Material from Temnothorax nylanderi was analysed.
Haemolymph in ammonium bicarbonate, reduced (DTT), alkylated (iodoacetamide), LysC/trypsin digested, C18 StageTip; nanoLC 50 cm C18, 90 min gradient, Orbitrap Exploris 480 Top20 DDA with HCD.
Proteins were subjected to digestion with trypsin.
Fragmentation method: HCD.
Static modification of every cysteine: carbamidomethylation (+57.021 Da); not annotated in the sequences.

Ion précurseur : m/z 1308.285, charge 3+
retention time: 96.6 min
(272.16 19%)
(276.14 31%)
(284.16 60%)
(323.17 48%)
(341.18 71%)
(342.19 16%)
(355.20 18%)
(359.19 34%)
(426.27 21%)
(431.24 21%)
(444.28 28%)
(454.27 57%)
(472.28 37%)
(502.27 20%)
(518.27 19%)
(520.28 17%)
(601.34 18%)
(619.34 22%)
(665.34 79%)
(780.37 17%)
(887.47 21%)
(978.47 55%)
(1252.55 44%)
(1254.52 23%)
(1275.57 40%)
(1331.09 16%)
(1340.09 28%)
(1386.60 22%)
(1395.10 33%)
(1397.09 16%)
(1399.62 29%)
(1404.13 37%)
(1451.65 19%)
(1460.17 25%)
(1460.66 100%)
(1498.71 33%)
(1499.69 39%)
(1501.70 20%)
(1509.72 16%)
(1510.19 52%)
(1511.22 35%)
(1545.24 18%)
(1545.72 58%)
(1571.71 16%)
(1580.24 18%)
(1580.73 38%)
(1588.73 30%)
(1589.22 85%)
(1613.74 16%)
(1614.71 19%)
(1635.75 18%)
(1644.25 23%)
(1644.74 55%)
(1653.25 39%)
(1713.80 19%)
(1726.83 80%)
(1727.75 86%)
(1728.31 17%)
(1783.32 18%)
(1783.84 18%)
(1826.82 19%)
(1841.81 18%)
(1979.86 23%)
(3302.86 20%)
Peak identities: y3+ +FHK = 431.24; y4+ +S = 518.27; y5+ +F = 665.34; y6+ +D = 780.37; y8+ +PT = 978.47; y11+ +GGC = 1252.55; y12+ +F = 1399.62; y13+ +V = 1498.71; y16+ +EVD = 1841.81; y26++ = 1460.17; y28++ +AV = 1545.24; y29++ +S = 1588.73; b3+ +AVT = 272.16; b4+ +S = 359.19; b5+ +L = 472.28; b6+ +F = 619.34; y24-NH3++ = 1331.09; y25-NH3++ = 1395.10; y26-NH3++ = 1451.65; y29-NH3++ = 1580.24; y30-NH3++ = 1644.25; b4-H2O+ = 341.18; b5-H2O+ = 454.27; b6-H2O+ = 601.34; b9-H2O+ = 887.47; a5+ = 444.28; y29-NH3++ 13C = 1580.73; y29++ 13C = 1589.22; y30-NH3++ 13C = 1644.74
Proposed sequence: AVTSLFQSAVIQESGSTTHHEVDVFGGCPTDFSFHK (90%)
Elemental formula: C173H256N46O57S